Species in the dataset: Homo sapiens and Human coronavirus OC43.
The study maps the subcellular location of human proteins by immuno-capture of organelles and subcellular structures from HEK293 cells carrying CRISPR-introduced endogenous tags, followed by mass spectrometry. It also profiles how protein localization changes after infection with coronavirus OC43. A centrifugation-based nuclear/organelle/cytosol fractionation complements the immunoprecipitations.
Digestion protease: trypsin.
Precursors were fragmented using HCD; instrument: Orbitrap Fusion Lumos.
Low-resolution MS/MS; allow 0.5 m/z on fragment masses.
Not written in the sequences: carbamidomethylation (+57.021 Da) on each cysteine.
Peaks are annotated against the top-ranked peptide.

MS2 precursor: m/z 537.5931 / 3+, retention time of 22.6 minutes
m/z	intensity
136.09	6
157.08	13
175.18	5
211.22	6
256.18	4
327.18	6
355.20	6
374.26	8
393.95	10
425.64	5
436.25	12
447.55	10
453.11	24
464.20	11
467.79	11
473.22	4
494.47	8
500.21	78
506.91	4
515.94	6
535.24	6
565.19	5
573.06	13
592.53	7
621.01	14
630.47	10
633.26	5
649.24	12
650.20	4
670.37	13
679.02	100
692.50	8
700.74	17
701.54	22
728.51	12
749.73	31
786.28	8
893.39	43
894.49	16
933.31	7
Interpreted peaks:
* 175.18 = y1
* 535.24 = y4
* 649.24 = y5
* 786.28 = y6
* 393.95 = y6^2
* 933.31 = y7
* 592.53 = y9^2
* 621.01 = y10^2
* 700.74 = y11^2
* 749.73 = y12^2
* 500.21 = y12^3
* 211.22 = b2
* 565.19 = b5
* 157.08 = y1-H2O
* 650.20 = y5 isotope
Hits:
1. LPCGHLFHNSCLR (0.99)
Mods: only the fixed ones | Molecular formula: C69H107N23O18S2 | Calculated mass: 1609.7606 Da | Share of listed intensity explained: 38% | Cleavages seen: 10 of 12 | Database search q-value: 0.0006 | Protein: E3 ubiquitin-protein ligase AMFR (AMFR, Q9UKV5) | Residues: 354-366 | Organism: Homo sapiens | Residues whose order the peaks leave open: S10-L12